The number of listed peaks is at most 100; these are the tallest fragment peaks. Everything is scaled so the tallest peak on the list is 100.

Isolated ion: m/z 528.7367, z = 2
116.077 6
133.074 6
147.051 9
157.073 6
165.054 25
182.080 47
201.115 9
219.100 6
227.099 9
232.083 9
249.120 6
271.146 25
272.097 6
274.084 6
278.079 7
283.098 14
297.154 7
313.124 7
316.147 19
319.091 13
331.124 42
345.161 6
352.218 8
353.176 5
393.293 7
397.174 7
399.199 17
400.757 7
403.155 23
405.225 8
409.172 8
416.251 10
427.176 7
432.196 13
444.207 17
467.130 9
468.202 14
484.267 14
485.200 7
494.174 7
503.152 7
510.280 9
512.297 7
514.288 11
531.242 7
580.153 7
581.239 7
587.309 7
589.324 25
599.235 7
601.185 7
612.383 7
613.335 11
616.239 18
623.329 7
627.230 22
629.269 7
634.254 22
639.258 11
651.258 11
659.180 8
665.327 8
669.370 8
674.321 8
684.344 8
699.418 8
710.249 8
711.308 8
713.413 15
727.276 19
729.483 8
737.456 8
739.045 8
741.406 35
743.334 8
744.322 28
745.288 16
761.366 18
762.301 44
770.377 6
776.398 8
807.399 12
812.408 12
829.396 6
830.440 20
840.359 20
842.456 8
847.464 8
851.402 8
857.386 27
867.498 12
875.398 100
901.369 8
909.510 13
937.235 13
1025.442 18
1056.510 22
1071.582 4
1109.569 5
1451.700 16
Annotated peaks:
182.080 y1 +Y
331.124 b3 +NSE
444.207 b4 +L
531.242 b5 +S
634.254 b6 +C
762.301 b7 +Q
875.398 b8 +L
427.176 b4-NH3
616.239 b6-H2O
745.288 b7-NH3
857.386 b8-H2O
345.161 CQL internal
Hits:
- NSELSCQLY 0.99
Elemental formula: C44H69N11O17S; Monoisotopic mass: 1055.4594 Da; Share of listed intensity explained: 27%; Stretches of unproven order: N1-E3

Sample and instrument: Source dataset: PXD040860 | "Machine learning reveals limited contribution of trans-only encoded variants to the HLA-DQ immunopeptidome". This one is from Homo sapiens. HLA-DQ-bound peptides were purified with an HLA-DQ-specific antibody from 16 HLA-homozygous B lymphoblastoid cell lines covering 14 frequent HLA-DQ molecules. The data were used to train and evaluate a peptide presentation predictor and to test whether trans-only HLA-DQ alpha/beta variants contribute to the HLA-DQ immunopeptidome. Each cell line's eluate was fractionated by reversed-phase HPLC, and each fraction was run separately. Experimental condition: run type: fraction series; strain: IHW09023; material: HLA-homozygous B lymphoblastoid cells; medium: RPMI with 15% fetal bovine serum and sodium pyruvate; extract: HLA-DQ-bound peptides (SPVL3 antibody affinity eluate); fraction: RP-HPLC fraction 21. Digestion: none; peptides measured without protease treatment. Instrument | TripleTOF 5600.